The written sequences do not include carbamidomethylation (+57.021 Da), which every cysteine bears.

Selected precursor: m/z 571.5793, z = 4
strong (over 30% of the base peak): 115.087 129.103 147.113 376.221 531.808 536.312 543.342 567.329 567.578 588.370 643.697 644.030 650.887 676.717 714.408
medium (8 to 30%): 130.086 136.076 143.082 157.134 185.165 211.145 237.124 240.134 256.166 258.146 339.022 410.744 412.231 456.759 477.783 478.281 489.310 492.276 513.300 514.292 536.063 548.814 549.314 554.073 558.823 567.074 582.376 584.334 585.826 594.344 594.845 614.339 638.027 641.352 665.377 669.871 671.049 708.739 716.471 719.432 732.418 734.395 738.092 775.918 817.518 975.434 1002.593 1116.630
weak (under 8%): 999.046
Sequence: AAIVARHTYLANGQTKVLTQK (0.99)
Precursor error: +1.0 ppm | Bonds covered: 18 of 20 | Organism: Homo sapiens | Measured neutral mass: 2282.288 Da
Explained peaks: 115.087 -> a2, 129.103 -> y1-H2O, 130.086 -> y1-NH3, 136.076 -> immonium Y, 143.082 -> b2, 147.113 -> y1, 256.166 -> b3, 258.146 -> y2-NH3, 376.221 -> y3, 410.744 -> b8(2+), 489.310 -> y4, 492.276 -> b9(2+), 536.063 -> y19(4+), 548.814 -> b10(2+), 558.823 -> y10(2+), 567.074 -> prec-H2O(4+), 567.329 -> prec-NH3(4+), 567.578 -> prec-NH3(4+)+i, 582.376 -> b6, 584.334 -> b11(2+), 585.826 -> y11-NH3(2+), 588.370 -> y5, 594.344 -> y11(2+), 641.352 -> b12(2+), 643.697 -> y17(3+), 644.030 -> y17(3+)+i, 650.887 -> y12(2+), 669.871 -> b13(2+), 676.717 -> y18(3+), 714.408 -> y19(3+), 716.471 -> y6, 719.432 -> b7, 732.418 -> y13(2+), 738.092 -> y20(3+), 775.918 -> b15-NH3(2+), 817.518 -> y7, 1002.593 -> y9, 1116.630 -> y10

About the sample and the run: The sample was taken from Homo sapiens. Digestion of the proteins employed trypsin. Ion dissociation was performed by HCD.